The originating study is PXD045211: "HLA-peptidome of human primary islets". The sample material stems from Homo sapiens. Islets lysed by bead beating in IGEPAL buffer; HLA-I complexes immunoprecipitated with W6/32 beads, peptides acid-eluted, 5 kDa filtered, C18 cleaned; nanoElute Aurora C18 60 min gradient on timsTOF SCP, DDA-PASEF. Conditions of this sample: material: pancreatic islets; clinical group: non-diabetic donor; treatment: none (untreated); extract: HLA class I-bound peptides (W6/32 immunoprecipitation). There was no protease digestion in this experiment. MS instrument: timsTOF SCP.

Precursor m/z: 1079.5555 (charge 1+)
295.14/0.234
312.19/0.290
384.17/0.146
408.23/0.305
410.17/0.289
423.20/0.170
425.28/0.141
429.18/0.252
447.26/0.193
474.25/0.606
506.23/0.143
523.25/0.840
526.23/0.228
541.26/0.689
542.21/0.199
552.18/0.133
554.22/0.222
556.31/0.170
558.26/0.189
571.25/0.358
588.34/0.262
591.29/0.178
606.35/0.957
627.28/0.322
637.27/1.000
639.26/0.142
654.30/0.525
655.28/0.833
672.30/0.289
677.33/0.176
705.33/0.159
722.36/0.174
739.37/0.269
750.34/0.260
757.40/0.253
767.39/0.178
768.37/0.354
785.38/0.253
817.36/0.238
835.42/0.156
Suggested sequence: LMDNPTLYL
Estimated probability: 99%
Formula: C49H78N10O15S; Theoretical neutral mass: 1078.5369 Da; Bonds covered: 5 of 8; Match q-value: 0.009; Taxon: Homo sapiens; Measured neutral mass: 1078.548 Da; Residues the ladder does not order: L1-M2, D3-N4, Y8-L9
What each peak is: internal-PTL 312.19 | b_5-NH3 554.22 | b_5 571.25 | y_5-H2O 588.34 | y_5 606.35 | b_6-H2O 654.30 | b_6-NH3 655.28 | b_6 672.30 | a_7 757.40 | b_7 785.38 | y_7 835.42